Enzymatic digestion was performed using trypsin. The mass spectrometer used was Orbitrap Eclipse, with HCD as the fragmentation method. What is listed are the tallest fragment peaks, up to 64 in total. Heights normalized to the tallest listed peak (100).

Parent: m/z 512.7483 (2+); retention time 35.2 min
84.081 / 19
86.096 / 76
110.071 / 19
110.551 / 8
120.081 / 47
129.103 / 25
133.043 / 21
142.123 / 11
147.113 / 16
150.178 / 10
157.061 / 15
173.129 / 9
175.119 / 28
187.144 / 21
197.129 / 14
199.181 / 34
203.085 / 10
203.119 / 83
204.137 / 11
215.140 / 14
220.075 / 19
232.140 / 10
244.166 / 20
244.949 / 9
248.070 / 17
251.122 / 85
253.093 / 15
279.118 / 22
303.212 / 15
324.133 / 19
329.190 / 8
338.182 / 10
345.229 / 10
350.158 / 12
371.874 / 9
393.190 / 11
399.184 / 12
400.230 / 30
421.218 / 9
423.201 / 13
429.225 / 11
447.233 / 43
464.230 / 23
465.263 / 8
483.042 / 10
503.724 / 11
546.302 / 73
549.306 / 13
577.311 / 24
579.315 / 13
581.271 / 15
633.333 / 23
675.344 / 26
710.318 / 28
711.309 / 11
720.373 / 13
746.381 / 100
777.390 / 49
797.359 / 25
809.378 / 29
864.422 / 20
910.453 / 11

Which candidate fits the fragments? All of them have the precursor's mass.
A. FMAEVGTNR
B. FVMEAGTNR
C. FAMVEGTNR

Answer: A

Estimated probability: 0.99
Fragment matches:
mz,ion
120.08,immonium F
175.12,y1
251.12,a2
279.12,b2
350.16,b3
429.23,y4-H2O
447.23,y4
546.30,y5
675.34,y6
746.38,y7